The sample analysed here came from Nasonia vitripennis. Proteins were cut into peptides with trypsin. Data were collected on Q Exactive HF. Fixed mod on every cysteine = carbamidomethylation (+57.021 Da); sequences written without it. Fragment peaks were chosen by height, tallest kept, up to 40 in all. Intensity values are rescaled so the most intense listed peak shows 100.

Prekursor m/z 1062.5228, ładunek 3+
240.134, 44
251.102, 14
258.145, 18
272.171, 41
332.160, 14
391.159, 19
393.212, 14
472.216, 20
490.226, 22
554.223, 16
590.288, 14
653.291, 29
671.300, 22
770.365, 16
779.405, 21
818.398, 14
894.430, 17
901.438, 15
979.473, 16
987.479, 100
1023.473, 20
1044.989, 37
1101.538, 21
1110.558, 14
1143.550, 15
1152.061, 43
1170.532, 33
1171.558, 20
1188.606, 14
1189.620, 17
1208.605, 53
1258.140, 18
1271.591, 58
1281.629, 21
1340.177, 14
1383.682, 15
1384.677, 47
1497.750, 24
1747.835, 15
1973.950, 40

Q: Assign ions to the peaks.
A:
y6	779.405
y7 +D	894.430
y8 +E	1023.473
y9 +F	1170.532
y10 +T	1271.591
y11 +L	1384.677
y12 +L	1497.750
y14 +SY	1747.835
y16 +PE	1973.950
y16²⁺	987.479
y17²⁺ +D	1044.989
y18²⁺ +I	1101.538
y19²⁺ +T	1152.061
y20²⁺ +L	1208.605
y21²⁺ +V	1258.140
b3 +VSA	258.145
b6 +YSY	671.300
b7 +V	770.365
y19-NH3²⁺	1143.550
b3-H2O	240.134
b5-H2O	490.226
b6-H2O	653.291
internal-YS	251.102
internal-DFQ	391.159

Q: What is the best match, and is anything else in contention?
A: VSAYSYVLTIDPESYLLTFEDKNDFQK [99%]

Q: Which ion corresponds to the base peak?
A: mz=987.479; ion=y16²⁺; description=the last 16 residues (PESYLLTFEDKNDFQK), charge 2+

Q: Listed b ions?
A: b3, b6 and b7.

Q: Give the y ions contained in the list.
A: y6, y7, y8, y9, y10, y11, y12, y14, y16, y17, y18, y19, y20 and y21.

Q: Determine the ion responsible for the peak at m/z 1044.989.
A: mz=1044.989; ion=y17²⁺; description=the last 17 residues (DPESYLLTFEDKNDFQK), charge 2+